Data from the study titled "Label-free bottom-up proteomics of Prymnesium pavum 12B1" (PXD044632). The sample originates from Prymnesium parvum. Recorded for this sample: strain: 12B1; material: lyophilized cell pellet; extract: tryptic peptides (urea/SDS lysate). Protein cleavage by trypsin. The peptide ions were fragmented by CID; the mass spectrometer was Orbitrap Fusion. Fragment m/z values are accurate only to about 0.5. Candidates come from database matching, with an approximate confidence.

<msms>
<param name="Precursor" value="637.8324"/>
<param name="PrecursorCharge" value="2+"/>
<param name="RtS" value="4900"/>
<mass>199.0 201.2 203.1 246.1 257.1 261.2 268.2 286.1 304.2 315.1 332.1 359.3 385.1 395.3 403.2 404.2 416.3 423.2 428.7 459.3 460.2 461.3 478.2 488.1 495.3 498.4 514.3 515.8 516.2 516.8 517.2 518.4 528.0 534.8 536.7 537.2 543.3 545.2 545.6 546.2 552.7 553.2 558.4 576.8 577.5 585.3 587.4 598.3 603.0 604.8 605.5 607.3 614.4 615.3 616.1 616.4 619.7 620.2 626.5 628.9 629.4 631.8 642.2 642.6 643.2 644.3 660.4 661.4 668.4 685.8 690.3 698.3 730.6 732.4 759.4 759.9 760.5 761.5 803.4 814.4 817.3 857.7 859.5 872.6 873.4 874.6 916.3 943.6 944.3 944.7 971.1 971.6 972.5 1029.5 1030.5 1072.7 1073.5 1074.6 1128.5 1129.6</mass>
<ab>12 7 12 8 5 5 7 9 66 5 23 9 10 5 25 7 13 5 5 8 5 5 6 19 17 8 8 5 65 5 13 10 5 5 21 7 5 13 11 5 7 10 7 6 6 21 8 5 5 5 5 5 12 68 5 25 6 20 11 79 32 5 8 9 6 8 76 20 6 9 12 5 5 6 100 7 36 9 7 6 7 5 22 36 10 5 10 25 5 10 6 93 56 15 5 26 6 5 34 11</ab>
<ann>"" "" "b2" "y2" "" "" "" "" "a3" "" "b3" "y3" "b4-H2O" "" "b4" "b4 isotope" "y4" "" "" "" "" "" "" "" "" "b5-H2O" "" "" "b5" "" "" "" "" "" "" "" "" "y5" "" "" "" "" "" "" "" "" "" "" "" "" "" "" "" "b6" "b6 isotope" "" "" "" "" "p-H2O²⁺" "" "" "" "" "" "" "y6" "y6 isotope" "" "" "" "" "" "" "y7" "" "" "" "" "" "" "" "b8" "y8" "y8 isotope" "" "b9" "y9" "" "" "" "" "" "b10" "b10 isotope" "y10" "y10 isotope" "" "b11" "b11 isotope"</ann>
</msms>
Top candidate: AMEALVDEGLVK - very strong
Modifications: none
Molecular formula: C55H95N13O19S
Monoisotopic mass: 1273.6588 Da
Mass error: -6.7 ppm
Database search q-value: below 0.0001
Source protein: NADP-dependent oxidoreductase domain-containing protein (AB1Y20_018573, A0AB34JS90)
Location: 177-188
Neutral mass: 1273.650 Da